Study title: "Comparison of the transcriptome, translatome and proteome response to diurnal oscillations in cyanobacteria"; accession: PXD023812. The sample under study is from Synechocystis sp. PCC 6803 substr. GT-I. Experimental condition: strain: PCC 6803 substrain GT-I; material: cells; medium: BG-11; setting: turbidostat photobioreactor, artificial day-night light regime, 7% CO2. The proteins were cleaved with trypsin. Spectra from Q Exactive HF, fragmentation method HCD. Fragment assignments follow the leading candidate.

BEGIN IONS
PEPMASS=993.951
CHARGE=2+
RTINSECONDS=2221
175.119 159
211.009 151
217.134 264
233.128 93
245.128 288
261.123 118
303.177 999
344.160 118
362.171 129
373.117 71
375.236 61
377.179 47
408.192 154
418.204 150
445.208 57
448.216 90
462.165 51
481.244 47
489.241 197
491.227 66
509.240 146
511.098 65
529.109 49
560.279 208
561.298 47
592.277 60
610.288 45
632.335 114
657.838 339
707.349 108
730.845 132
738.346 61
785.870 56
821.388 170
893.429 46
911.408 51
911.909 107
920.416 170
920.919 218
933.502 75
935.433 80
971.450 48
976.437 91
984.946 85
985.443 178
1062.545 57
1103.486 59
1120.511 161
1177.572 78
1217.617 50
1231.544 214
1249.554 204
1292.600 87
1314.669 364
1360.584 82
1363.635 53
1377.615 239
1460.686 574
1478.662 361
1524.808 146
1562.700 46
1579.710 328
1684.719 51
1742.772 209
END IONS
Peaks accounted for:
  175.119 y1+ +R
  303.177 y2+ +Q
  418.204 y3+ +D
  489.241 y4+ +A
  560.279 y5+ +A
  707.349 y6+ +F
  821.388 y7+ +N
  935.433 y8+ +N
  1120.511 y10+ +QG
  1249.554 y11+ +T[+27.9949]
  1377.615 y12+ +Q
  1478.662 y13+ +T
  1579.710 y14+ +T
  1742.772 y15+ +Y
  920.416 y16++ +P
  245.128 b2+ +FP
  408.192 b3+ +Y
  509.240 b4+ +T
  610.288 b5+ +T
  738.346 b6+ +Q
  1684.719 b15+
  1103.486 y10-NH3+
  1231.544 y11-H2O+
  1360.584 y12-NH3+
  911.408 y16-H2O++
  911.909 y16-NH3++
  491.227 b4-H2O+
  592.277 b5-H2O+
  217.134 a2+
  481.244 a4+
  984.946 precursor-H2O++
  985.443 precursor-NH3++
  233.128 internal PY-CO
  261.123 internal PY
  344.160 internal PYT-H2O
  362.171 internal PYT
  920.919 y16++ 13C
Hits:
1. FPYTTQT[+27.9949]QGNNFAADQR (good, 90%)
Mods: formylation on T7
Matched intensity: 68%
Bond coverage: 15 of 16
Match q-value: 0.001
Organism: Synechocystis sp.
Neutral mass: 1985.887 Da